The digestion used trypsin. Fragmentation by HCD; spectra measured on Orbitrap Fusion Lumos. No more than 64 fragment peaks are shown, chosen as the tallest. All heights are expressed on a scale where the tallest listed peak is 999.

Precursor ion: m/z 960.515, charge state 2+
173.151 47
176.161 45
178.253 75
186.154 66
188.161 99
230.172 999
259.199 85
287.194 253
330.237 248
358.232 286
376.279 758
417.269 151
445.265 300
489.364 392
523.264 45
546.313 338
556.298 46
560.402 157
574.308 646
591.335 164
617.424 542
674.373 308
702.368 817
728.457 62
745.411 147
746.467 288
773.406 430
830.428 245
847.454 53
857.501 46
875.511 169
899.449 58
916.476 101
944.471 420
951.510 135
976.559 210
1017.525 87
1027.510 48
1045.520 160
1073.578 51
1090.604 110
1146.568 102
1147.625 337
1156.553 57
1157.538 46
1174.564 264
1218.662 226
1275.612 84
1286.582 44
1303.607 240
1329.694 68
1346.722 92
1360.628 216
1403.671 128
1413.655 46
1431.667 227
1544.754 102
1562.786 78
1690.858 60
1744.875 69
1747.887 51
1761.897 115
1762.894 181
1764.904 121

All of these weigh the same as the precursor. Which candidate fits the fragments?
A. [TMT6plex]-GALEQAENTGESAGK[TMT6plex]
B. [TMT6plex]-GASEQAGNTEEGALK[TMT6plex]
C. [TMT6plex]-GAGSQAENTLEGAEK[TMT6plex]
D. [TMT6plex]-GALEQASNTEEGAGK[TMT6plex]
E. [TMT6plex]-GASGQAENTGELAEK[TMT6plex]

It's B: [TMT6plex]-GASEQAGNTEEGALK[TMT6plex].

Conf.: very strong, 99%
Assignments:
m/z 376.279: y(1)
m/z 489.364: y(2)
m/z 560.402: y(3)
m/z 617.424: y(4)
m/z 746.467: y(5)
m/z 875.511: y(6)
m/z 976.559: y(7)
m/z 1090.604: y(8)
m/z 1147.625: y(9)
m/z 1218.662: y(10)
m/z 1346.722: y(11)
m/z 1562.786: y(13)
m/z 287.194: b(1)
m/z 358.232: b(2)
m/z 445.265: b(3)
m/z 574.308: b(4)
m/z 702.368: b(5)
m/z 773.406: b(6)
m/z 830.428: b(7)
m/z 944.471: b(8)
m/z 1045.520: b(9)
m/z 1174.564: b(10)
m/z 1303.607: b(11)
m/z 1360.628: b(12)
m/z 1431.667: b(13)
m/z 1544.754: b(14)
m/z 728.457: y(5)-H2O
m/z 857.501: y(6)-H2O
m/z 1073.578: y(8)-NH3
m/z 1329.694: y(11)-NH3
m/z 556.298: b(4)-H2O
m/z 1027.510: b(9)-H2O
m/z 1156.553: b(10)-H2O
m/z 1157.538: b(10)-NH3
m/z 1286.582: b(11)-NH3
m/z 1413.655: b(13)-H2O
m/z 259.199: a(1)
m/z 330.237: a(2)
m/z 417.269: a(3)
m/z 546.313: a(4)
m/z 674.373: a(5)
m/z 745.411: a(6)
m/z 916.476: a(8)
m/z 1017.525: a(9)
m/z 1146.568: a(10)
m/z 1275.612: a(11)
m/z 1403.671: a(13)
m/z 951.510: precursor-H2O++
m/z 230.172: intact tag